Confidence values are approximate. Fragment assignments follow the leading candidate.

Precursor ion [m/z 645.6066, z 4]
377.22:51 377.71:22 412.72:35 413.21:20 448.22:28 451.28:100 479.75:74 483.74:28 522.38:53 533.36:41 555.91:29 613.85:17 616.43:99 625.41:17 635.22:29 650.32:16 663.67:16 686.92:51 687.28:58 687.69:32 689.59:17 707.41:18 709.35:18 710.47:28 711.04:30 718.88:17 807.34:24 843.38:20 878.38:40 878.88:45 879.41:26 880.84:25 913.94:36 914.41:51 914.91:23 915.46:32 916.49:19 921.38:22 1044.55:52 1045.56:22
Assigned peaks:
* 377.22 = b4++
* 412.72 = b5++
* 448.22 = b6++
* 479.75 = b11+++
* 483.74 = b7++ or y12-H2O+++
* 555.91 = b13+++
* 616.43 = b3
* 625.41 = y5-NH3
* 650.32 = b10++
* 689.59 = b16+++ or y11-H2O++
* 718.88 = b11++
* 807.34 = y13++
* 843.38 = y14++
* 878.88 = y15++
* 914.41 = y16++
* 1044.55 = y8
* 1045.56 = y8 isotope
Call: [TMTpro]-TPLHAAAFADHVEC[Carbamidomethyl]LQLLLR
Confidence: confident, 99%
PTMs: a TMTpro tag on the N-terminus and carbamidomethylation on C14
Formula: C110[13C]7H188N30[15N]2O31S
Monoisotopic mass: 2578.4015 Da
Precursor error: -1.6 ppm
Cleavages seen: 9 of 19
Source protein: Serine/threonine-protein phosphatase 6 regulatory ankyrin repeat subunit B (ANKRD44, Q8N8A2)
Residues: 841-860
Precursor neutral mass: 2578.397 Da
Residues whose order the peaks leave open: T1-L3, F8-D10, C14-R20

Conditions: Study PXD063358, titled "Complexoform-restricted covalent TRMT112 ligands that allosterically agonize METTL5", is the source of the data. In terms of species, the sample is from Homo sapiens. Sample details: strain: Ramos; material: cells; extract: streptavidin enrichment of probe-labelled proteins (protein-directed ABPP); method: TMT multiplex, MS3, Orbitrap; multiplexed conditions: DMSO or competitors FWG-1A, FWG-1B, FWG-2A, FWG-2B (50 µM, 3 h) followed by alkyne probes FWG-3A, FWG-3B, FWG-4A, FWG-4B (10 µM, 1 h); fraction: 10. The digestion used trypsin. Note that fragmentation was by CID. Expect fragment mass errors of up to 0.5 m/z.